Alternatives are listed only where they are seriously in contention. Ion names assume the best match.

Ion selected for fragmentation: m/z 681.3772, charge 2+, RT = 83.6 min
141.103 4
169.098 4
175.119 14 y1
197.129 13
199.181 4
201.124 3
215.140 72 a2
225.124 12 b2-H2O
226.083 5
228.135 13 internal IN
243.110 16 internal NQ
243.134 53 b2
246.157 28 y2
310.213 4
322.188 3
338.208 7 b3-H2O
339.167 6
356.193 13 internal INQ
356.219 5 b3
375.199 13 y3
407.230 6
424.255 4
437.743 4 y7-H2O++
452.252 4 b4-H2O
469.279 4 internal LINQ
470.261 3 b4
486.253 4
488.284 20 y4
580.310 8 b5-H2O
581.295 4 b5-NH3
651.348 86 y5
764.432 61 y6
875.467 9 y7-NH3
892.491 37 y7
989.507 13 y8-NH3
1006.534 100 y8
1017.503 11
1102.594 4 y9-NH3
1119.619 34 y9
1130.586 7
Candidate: ELINQIYLEAR, confident, 99%
Mods: none
Formula: C61H100N16O19
Calculated mass: 1360.7351 Da
Precursor mass error: +3.5 ppm
Intensity explained: 89%
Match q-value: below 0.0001
From protein: Probable ATP-dependent RNA helicase DDX4 isoform X1 (ddx4, A0AC58GIH0)
Location: 445-455
Neutral mass: 1360.740 Da

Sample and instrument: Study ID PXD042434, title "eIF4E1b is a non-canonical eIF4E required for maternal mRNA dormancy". The sample derives from Danio rerio. The protein sample was treated with trypsin for digestion. Peptides were fragmented with HCD.